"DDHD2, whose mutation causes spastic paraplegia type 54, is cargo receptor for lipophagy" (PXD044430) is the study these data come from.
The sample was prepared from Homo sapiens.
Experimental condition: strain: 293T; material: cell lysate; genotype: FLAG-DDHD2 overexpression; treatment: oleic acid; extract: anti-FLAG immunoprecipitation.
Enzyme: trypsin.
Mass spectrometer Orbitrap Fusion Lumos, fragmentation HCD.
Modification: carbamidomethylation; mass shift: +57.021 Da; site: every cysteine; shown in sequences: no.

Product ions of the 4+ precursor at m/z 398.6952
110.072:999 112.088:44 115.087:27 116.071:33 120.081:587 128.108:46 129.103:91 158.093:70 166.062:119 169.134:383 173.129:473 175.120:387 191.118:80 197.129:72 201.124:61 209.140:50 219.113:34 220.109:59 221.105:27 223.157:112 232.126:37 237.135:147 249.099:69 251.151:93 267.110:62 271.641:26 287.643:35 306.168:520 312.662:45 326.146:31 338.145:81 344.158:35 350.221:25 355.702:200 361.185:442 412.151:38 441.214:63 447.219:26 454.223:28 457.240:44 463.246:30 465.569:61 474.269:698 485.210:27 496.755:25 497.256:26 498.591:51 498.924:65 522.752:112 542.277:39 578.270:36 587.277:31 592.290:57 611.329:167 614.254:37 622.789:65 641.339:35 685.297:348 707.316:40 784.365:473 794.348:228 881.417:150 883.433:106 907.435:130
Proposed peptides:
- TVFAEHISDECKR (0.99)
PTMs: only the fixed ones
Elemental formula: C67H106N20O23S
Theoretical neutral mass: 1590.7460 Da
Explained intensity: 40%
From protein: Large ribosomal subunit protein uL3 (RPL3, P39023)
Location: 104-116
Stretches of unproven order: T1-V2, C11-K12
Labelled peaks: 110.072 [imm(H)], 112.088 [imm(R-NH3)], 120.081 [imm(F)], 158.093 [y1-NH3], 173.129 [a2], 175.120 [y1], 201.124 [b2], 232.126 [y3++], 287.643 [y4-H2O++], 338.145 [AEH internal], 454.223 [y7++], 463.246 [y3], 522.752 [y8++], 578.270 [y9-H2O++], 587.277 [y9++], 592.290 [y4], 622.789 [y10++], 707.316 [y5], 794.348 [y6], 907.435 [y7]